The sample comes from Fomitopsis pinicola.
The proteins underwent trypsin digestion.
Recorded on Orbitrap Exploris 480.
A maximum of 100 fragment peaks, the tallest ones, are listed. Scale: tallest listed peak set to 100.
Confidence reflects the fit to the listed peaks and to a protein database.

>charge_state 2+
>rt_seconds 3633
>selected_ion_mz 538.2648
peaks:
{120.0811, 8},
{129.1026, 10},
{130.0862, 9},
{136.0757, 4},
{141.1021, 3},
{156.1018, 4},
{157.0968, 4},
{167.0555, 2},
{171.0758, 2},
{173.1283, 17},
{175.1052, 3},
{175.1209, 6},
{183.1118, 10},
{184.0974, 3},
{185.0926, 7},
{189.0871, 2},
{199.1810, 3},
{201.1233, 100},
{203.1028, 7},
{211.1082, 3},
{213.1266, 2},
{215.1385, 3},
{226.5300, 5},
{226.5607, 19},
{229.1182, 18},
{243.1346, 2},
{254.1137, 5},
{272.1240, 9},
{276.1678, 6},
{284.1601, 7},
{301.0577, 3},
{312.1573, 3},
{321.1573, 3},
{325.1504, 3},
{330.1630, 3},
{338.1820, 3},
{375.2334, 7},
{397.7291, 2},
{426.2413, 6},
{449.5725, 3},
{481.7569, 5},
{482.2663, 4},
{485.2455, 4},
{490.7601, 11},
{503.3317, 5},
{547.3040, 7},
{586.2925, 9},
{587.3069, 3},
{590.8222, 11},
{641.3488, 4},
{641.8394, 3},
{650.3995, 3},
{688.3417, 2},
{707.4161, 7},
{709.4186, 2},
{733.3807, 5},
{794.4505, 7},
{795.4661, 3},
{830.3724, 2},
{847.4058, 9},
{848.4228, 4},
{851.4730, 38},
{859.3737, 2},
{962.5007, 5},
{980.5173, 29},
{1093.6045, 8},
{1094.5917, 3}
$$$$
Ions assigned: 175.1209 -> y1; 338.1820 -> y2; 485.2455 -> y3; 586.2925 -> y4; 733.3807 -> y5; 847.4058 -> y6; 229.1182 -> b2; 321.1573 -> y2-NH3; 830.3724 -> y6-NH3; 211.1082 -> b2-H2O; 325.1504 -> b3-H2O; 201.1233 -> a2; 120.0811 -> immonium F; 136.0757 -> immonium Y
Call: EVNFTFYR (prob. 99%)
Modified residues: none
Formula: C51H70N12O14
Share of listed intensity explained: 34%
Residues whose order the peaks leave open: E1-V2
Looks chimeric with: DLTTSLEGSGFKVTR, charge 3, m/z 537.62; its peaks: 276.1678 -> y2; 330.1630 -> b3; 375.2334 -> y3; 503.3317 -> y4; 650.3995 -> y5; 707.4161 -> y6; 794.4505 -> y7; 851.4730 -> y8; 980.5173 -> y9; 1093.6045 -> y10